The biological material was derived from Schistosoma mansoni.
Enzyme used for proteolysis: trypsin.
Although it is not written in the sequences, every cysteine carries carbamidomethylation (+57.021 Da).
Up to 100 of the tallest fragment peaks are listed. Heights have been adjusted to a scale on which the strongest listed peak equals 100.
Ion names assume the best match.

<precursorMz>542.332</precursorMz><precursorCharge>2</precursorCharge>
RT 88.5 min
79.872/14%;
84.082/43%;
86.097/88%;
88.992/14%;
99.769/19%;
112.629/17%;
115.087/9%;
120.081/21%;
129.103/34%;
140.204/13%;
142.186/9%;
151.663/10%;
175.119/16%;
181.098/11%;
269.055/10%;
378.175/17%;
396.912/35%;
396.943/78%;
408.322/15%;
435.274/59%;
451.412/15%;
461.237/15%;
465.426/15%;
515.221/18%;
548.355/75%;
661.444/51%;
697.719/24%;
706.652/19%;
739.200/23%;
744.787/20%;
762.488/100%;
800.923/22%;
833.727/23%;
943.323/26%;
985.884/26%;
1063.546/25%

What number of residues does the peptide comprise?
Peptide length = 9 residues.

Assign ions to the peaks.
86.097 is imm L/I, 120.081 is imm F, 175.119 is y1, 435.274 is y3, 548.355 is y4, 661.444 is y5, 762.488 is b7

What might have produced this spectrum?
#1 [Gln->pyro-Glu]-QLPTLILFR | 0.99

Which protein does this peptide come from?
Protein disulfide-isomerase (G4VCI6), residues 200 to 208.

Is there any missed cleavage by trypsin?
None.

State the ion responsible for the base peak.
Ion b7 is the peak at m/z 762.488: the first 7 residues (QLPTLIL), charge 1+.

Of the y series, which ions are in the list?
y1, y3, y4 and y5.